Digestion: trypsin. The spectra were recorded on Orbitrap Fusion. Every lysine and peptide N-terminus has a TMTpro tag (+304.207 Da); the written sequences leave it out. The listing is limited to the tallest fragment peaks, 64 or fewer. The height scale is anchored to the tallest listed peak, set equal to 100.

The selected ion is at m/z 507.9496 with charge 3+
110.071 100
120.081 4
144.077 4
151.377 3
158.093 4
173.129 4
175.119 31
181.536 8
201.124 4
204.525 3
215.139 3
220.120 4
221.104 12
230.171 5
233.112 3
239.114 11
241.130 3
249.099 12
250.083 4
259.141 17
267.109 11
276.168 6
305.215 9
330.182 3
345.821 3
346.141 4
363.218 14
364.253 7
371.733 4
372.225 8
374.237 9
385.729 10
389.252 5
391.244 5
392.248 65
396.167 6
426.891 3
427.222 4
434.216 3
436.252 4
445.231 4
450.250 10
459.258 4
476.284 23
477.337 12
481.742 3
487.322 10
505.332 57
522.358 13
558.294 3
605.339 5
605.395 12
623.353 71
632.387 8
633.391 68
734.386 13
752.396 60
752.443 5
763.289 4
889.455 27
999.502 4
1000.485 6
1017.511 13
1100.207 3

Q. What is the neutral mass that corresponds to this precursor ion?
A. (m/z − 1.00728) × 3 = 1520.827 Da.

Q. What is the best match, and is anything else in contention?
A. SIQHEFSLTR
Estimated probability: 0.99

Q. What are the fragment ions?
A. Imm-H = 110.071, y5+ = 623.353, b3+ = 633.391, b1+ = 392.248, y6+ = 752.396, b2+ = 505.332, y1+ = 175.119, y7+ = 889.455, y4+ = 476.284, y2-NH3+ = 259.141, y6-H2O+ = 734.386, y8+ = 1017.511, a3+ = 605.395, a2+ = 477.337, HE-H2O internal = 249.099, HE-CO internal = 239.114, HE internal = 267.109, b5++ = 450.250, b2-H2O+ = 487.322, b4++ = 385.729, whole tag = 305.215, y3-NH3+ = 372.225, a1+ = 364.253, y8-NH3+ = 1000.485, y2+ = 276.168, y3+ = 389.252, b4-H2O+ = 752.443, y5-H2O+ = 605.339, SL-CO internal = 173.129, y4-NH3+ = 459.258, y1-NH3+ = 158.093, SL internal = 201.124, y7++ = 445.231, y8-H2O+ = 999.502, Imm-F = 120.081, LT internal = 215.139, b7-H2O++ = 558.294

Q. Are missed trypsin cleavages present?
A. There are none.

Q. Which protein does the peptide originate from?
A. Thy-1 membrane glycoprotein (Thy1, P01831), residues 48 to 57.

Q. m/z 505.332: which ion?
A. m/z: 505.332 | Ion: b2+ | Description: the first 2 residues (SI), charge 1+